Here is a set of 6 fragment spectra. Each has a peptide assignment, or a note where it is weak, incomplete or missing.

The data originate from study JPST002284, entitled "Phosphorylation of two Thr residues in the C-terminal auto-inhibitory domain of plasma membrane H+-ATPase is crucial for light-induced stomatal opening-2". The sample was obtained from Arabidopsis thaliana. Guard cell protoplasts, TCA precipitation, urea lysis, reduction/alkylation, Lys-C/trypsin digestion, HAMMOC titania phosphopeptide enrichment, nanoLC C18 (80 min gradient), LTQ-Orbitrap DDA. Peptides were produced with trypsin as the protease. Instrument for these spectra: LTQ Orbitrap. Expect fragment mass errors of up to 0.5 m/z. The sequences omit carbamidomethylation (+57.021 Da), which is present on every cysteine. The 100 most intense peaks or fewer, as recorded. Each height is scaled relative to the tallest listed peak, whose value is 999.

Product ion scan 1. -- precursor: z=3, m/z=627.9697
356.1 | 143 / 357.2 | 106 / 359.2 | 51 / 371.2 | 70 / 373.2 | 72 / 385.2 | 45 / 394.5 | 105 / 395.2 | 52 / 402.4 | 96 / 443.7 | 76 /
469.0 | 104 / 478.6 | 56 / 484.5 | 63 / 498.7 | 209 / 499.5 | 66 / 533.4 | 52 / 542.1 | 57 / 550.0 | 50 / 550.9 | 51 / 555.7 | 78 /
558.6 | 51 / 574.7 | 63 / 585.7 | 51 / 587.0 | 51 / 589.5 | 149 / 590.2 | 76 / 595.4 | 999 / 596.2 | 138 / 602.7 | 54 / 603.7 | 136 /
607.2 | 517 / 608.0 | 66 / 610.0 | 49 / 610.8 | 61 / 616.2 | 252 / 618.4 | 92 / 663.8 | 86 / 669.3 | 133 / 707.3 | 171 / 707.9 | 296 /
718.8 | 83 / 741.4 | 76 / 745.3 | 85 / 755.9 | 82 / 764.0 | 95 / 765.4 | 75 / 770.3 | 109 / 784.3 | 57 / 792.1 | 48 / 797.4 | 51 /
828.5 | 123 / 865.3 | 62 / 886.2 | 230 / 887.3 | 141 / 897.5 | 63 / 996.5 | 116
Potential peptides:
1. ILEISLNNVSS[Phospho]DDLNR: fair
2. ILEISLNNVS[Phospho]SDDLNR: speculative
Positional isomers that this scan does not fully resolve.
Peaks accounted for for the leading candidate:
356.1 b3
498.7 b9(2+)
595.4 prec-H3PO4(3+)
607.2 y10(2+)
663.8 y11(2+)
669.3 b6
707.3 y12(2+)
764.0 y13(2+)
765.4 b7-H2O
797.4 b14(2+)
828.5 y14(2+)
886.2 y7
897.5 b8
996.5 b9

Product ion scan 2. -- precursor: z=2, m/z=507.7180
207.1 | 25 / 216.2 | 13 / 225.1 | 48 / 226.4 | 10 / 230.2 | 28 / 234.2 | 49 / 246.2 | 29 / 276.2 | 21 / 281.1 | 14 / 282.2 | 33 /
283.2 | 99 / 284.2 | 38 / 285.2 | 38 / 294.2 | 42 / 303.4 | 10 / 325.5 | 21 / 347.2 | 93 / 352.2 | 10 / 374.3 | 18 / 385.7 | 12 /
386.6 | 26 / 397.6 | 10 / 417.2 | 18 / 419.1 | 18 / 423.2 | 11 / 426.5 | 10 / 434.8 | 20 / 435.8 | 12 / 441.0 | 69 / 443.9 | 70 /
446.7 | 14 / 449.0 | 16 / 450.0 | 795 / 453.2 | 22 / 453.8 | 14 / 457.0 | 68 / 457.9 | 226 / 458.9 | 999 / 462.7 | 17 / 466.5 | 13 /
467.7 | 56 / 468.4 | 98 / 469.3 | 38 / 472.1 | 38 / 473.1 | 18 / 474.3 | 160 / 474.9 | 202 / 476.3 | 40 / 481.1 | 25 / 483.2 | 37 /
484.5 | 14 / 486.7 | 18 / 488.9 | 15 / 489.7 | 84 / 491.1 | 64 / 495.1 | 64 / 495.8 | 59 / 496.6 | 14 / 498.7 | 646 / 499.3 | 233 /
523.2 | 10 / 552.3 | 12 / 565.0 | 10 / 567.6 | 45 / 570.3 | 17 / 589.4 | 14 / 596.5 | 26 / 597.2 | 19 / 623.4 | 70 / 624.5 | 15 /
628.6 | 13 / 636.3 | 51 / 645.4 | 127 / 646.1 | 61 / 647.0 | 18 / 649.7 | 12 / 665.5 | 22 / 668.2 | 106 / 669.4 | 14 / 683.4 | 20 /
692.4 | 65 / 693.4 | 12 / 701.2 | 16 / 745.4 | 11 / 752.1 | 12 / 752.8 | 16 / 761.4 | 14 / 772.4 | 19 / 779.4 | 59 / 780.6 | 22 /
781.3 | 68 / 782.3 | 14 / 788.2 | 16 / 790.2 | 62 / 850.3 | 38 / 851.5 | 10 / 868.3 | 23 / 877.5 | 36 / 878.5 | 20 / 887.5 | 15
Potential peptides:
1. HSS[Phospho]FELSK: firm
Peaks accounted for:
207.1 b2-H2O
225.1 b2
234.2 y2
294.2 b3-H3PO4
347.2 y3
458.9 prec-H3PO4(2+)
476.3 y4
498.7 prec-H2O(2+)
623.4 y5
624.5 y5 isotope
668.2 b5
669.4 b5 isotope
683.4 b6-H3PO4
692.4 y6-H3PO4
693.4 y6-H3PO4 isotope
779.4 y7-H3PO4
781.3 b6
782.3 b6 isotope
850.3 b7-H2O
868.3 b7
877.5 y7
878.5 y7 isotope

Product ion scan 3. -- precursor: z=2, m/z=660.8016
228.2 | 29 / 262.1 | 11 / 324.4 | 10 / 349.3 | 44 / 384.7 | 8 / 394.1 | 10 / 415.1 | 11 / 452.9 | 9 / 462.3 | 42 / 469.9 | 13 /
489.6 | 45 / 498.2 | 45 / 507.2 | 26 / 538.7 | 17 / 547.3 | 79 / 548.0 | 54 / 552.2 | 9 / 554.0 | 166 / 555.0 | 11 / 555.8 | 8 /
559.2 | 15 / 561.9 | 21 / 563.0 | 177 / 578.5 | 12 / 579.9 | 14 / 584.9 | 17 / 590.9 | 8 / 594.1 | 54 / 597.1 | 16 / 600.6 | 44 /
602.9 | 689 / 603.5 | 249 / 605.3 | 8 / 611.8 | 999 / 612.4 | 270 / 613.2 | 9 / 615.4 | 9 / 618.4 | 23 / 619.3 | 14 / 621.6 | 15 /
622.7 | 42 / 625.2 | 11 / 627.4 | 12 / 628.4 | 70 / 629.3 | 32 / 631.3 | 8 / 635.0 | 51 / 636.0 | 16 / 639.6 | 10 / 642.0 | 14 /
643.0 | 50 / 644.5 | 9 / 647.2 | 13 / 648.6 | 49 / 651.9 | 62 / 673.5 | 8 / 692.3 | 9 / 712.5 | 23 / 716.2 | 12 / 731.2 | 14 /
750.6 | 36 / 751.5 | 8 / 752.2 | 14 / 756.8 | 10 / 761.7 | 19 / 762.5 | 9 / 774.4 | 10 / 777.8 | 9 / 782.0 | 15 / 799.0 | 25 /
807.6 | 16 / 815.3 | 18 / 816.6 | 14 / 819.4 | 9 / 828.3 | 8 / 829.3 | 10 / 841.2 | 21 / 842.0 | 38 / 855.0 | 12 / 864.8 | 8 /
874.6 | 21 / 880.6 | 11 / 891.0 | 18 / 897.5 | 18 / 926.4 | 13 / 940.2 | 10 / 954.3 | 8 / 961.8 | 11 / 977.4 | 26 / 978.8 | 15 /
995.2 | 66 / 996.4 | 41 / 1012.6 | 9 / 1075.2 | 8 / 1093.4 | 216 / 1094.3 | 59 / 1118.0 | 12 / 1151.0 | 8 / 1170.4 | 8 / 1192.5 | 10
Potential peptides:
1. KVPS[Phospho]LSS[Phospho]LSSR: good
Peaks accounted for:
228.2 b2
349.3 y3
462.3 y4
507.2 b5-H3PO4
547.3 y9(2+)
611.8 prec-H3PO4(2+)
618.4 y6-H3PO4
651.9 prec-H2O(2+)
874.6 b8-H3PO4
1093.4 y9
1094.3 y9 isotope

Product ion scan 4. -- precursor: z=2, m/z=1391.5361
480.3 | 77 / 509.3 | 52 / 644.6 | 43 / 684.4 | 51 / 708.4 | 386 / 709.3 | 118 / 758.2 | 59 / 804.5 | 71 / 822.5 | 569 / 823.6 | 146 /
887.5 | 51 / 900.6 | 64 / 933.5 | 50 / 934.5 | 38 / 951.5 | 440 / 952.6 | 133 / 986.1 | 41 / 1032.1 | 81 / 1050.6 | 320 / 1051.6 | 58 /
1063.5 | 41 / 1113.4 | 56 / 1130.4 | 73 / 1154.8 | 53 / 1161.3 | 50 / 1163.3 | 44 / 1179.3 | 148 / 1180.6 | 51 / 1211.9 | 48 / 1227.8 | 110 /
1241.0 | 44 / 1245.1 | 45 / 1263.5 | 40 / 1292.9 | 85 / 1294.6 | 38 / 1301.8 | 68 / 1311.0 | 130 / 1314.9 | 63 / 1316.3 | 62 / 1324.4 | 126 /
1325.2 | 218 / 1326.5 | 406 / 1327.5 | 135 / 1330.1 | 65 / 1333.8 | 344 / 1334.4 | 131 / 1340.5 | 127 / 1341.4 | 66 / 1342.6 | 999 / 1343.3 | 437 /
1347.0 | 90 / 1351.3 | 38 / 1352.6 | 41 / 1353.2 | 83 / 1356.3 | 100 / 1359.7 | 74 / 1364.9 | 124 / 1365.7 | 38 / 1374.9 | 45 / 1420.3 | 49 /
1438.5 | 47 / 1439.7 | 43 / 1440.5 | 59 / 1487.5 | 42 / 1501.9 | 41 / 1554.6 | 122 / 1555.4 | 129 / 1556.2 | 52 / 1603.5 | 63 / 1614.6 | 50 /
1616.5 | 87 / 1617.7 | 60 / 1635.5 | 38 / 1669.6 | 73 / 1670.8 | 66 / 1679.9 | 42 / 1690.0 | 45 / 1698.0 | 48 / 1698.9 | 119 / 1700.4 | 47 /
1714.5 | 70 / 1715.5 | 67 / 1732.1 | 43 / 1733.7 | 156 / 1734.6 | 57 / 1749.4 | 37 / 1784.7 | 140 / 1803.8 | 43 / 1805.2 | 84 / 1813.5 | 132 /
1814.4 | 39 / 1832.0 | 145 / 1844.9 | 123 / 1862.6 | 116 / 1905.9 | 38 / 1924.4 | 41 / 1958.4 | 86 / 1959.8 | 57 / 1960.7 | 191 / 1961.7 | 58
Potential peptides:
1. ETENVES[Phospho]EDDDIM[Oxidation]EVENPMM[Oxidation]VSK: good
Peaks accounted for:
480.3 y4
684.4 b6-H2O
708.4 y6
709.3 y6 isotope
804.5 y7-H2O
822.5 y7
823.6 y7 isotope
933.5 y8-H2O
951.5 y8
952.6 y8 isotope
1032.1 y17-H2O(2+)
1050.6 y9
1051.6 y9 isotope
1113.4 b9
1130.4 b10-H3PO4
1179.3 y10
1227.8 y21-H3PO4(2+)
1326.5 y11
1327.5 y11 isotope
1342.6 prec-H3PO4(2+)
1438.5 b12-H2O
1554.6 y13
1555.4 y13 isotope
1603.5 b13
1669.6 y14
1670.8 y14 isotope
1714.5 b14-H2O
1733.7 b15-H3PO4
1734.6 b15-H3PO4 isotope
1784.7 y15
1813.5 b15-H2O
1814.4 b15-H2O isotope
1862.6 b16-H3PO4
1960.7 b16
1961.7 b16 isotope

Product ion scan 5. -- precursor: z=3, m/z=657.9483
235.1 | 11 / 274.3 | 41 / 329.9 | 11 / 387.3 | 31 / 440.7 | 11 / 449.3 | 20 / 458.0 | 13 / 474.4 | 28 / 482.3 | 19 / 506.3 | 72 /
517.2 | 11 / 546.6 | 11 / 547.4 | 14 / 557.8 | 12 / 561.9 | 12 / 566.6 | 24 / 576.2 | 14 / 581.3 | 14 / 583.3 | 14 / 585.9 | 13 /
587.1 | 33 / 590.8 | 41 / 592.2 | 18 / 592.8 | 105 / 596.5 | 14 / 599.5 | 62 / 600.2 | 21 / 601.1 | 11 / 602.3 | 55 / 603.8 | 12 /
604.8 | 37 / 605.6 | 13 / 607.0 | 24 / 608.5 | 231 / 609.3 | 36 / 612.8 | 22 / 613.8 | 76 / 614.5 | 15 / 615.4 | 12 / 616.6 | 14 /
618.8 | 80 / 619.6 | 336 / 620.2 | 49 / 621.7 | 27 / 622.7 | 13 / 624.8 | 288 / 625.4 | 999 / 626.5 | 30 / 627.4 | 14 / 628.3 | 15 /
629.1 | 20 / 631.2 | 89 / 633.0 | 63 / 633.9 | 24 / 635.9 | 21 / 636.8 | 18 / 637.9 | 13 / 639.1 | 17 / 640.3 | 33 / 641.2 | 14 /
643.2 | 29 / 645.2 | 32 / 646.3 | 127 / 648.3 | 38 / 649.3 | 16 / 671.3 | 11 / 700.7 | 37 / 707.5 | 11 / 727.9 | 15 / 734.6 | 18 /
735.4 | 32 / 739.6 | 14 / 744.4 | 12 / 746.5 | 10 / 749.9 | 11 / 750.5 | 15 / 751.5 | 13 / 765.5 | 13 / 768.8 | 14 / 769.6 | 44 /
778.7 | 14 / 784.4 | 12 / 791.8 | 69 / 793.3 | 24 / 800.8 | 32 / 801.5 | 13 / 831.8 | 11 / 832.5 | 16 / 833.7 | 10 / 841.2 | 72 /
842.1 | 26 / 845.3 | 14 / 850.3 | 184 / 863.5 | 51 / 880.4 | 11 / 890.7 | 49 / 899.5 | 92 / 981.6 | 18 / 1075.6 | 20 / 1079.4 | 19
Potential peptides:
1. HLEAS[Phospho]QSQNQS[Phospho]QSIVR: fair
2. HLEASQS[Phospho]QNQS[Phospho]QSIVR: speculative
Positional isomers that this scan does not fully resolve.
Peaks accounted for for the leading candidate:
274.3 y2
387.3 y3
474.4 y4
506.3 y8(2+)
613.8 y10(2+)
625.4 prec-H3PO4(3+)
648.3 b6-H3PO4
649.3 b6-H3PO4 isotope
700.7 b12-H3PO4(2+)
735.4 b7-H3PO4
769.6 y6
793.3 b13(2+)
800.8 b14-H3PO4(2+)
850.3 b14(2+) or b15-H3PO4(2+)
863.5 b8-H3PO4
899.5 b15(2+)
1075.6 b9

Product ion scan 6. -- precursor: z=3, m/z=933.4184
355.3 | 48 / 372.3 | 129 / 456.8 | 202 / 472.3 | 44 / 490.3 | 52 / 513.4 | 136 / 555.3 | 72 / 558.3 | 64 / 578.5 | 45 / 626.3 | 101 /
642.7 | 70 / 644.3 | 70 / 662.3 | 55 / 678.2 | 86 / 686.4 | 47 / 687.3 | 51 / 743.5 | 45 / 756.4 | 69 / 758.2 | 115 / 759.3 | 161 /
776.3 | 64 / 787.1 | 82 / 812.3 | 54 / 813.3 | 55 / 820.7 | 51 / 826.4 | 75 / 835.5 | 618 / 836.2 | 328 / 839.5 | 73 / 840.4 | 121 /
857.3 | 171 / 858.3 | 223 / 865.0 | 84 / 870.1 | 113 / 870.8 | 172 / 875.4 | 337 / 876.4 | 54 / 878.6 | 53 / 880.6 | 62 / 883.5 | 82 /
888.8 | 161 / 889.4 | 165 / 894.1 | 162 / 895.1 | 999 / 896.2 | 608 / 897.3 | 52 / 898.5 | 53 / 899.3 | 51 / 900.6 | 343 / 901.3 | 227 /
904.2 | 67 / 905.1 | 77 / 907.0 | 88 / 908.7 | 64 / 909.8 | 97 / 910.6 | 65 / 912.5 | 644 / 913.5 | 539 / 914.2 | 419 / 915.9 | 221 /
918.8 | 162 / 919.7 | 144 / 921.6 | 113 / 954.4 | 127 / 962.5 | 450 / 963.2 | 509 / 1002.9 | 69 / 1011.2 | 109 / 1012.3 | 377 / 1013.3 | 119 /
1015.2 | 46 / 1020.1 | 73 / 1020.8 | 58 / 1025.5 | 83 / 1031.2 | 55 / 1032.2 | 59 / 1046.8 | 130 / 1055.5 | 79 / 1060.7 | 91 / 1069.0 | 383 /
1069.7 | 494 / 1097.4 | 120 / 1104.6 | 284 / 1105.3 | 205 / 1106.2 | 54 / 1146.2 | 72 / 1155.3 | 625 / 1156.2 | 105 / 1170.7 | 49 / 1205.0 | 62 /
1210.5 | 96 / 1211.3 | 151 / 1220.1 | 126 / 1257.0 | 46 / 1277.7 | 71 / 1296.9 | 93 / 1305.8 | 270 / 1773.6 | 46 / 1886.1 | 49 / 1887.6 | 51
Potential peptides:
1. TSGDETANVSS[Phospho]PSMAEELPEQSVPKK: good
2. TSGDETANVS[Phospho]SPSMAEELPEQSVPKK: speculative
Positional isomers that this scan does not fully resolve.
Peaks accounted for for the leading candidate:
355.3 y3-NH3
372.3 y3
456.8 y8(2+)
472.3 b5-H2O
490.3 b5
513.4 y9(2+)
558.3 y5
644.3 b7-H2O
662.3 b7
678.2 y12(2+)
686.4 y6
743.5 y13(2+)
758.2 b15(2+) or b8-H2O
759.3 b8-NH3
776.3 b8
787.1 y14(2+)
826.4 y15-H2O(2+)
835.5 y15(2+)
857.3 b9-H2O
858.3 b9-NH3
870.1 y16-H3PO4(2+)
870.8 y24(3+)
875.4 b9
876.4 b9 isotope
895.1 b18-H3PO4(2+)
900.6 prec-H3PO4(3+)
912.5 y8
918.8 y16(2+)
962.5 y17(2+) or b10
1012.3 y18(2+)
1020.1 y19-H3PO4(2+)
1025.5 y9
1055.5 y20-H3PO4(2+)
1069.0 y19(2+)
1104.6 y20(2+)
1146.2 y21-H2O(2+)
1155.3 y21(2+)
1170.7 y22-H3PO4(2+)
1205.0 b23-H2O(2+)
1277.7 b25-H3PO4(2+)
1305.8 y24(2+)
1773.6 b17